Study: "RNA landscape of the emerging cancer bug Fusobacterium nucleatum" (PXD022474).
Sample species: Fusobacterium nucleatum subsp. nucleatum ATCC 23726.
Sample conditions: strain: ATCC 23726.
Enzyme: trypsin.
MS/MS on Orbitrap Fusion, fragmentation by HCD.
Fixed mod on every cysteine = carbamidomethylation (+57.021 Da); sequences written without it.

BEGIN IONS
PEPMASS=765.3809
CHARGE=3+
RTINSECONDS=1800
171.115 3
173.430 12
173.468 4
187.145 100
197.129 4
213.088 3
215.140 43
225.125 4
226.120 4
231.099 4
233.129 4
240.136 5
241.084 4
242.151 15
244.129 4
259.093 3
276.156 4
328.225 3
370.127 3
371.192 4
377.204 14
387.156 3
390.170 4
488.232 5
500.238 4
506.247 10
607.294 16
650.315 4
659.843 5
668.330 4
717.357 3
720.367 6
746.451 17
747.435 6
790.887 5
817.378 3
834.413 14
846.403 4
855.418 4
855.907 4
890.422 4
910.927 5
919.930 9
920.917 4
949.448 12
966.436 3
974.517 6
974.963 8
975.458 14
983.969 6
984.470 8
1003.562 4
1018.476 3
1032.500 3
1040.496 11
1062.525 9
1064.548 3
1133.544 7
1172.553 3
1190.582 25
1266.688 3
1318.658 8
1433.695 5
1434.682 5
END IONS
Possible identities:
- TIIQEEFDKGALDNLTETEK (confidence 0.90)
Elemental formula: C99H160N24O38; Monoisotopic mass: 2293.1325 Da; Error: -5.1 ppm; Explained intensity: 71%; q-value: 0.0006; Organism: Fusobacterium nucleatum; Measured neutral mass: 2293.121 Da
Labelled peaks:
ion	m/z
y2 +EK	276.156
y3 +T	377.204
y4 +E	506.247
y5 +T	607.294
y6 +L	720.367
y7 +N	834.413
y8 +D	949.448
y9 +L	1062.525
y11 +GA	1190.582
y12²⁺ +K	659.843
y13 +D	1433.695
y13²⁺	717.357
y14²⁺ +F	790.887
y15²⁺ +E	855.418
y16²⁺ +E	919.930
y17²⁺ +Q	983.969
y18²⁺ +I	1040.496
b2 +TI	215.140
b3 +I	328.225
y4-H2O	488.232
y7-NH3	817.378
y15-H2O²⁺	846.403
y16-H2O²⁺	910.927
y17-H2O²⁺	974.963
y17-NH3²⁺	975.458
b2-H2O	197.129
a2	187.145
int(IQ)	242.151
int(DK)	244.129
int(EE)	259.093
int(IQE)	371.192
y17²⁺ M+1	984.470